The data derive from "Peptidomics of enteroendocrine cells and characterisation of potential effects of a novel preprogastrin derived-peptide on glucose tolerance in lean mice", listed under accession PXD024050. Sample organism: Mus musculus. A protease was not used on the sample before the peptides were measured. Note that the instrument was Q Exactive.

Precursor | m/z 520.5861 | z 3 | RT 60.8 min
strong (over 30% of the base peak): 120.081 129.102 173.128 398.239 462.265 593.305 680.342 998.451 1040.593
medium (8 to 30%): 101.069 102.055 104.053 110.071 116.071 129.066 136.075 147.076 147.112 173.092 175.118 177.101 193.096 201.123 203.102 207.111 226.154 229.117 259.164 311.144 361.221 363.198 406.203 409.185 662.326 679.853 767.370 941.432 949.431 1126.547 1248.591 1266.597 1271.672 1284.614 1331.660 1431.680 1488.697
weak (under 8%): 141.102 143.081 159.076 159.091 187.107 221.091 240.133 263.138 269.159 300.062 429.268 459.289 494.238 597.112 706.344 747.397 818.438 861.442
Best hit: AGFGTKGSSSSMTSRV
Assignment confidence: near certain
Runners-up: none close
Modified residues: none
Monoisotopic mass: 1558.7410 Da
Precursor error: -2.9 ppm
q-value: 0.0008
Source protein: Desmin (Des, P31001)
Taxon: Mus musculus
Neutral mass: 1558.736 Da
Ions assigned: M immonium (104.053) | F immonium (120.081) | b2 (129.066) | int. GT (159.076) | y3 (361.221) | y4 (462.265) | y5 (593.305) | y6-18 (662.326) | y6 (680.342) | b8 (706.344) | y7 (767.370) | y9 (941.432) | b11-18 (949.431) | y10 (998.451) | y11 (1126.547) | y13-18 (1266.597) | y13 (1284.614) | y14 (1431.680) | y15 (1488.697)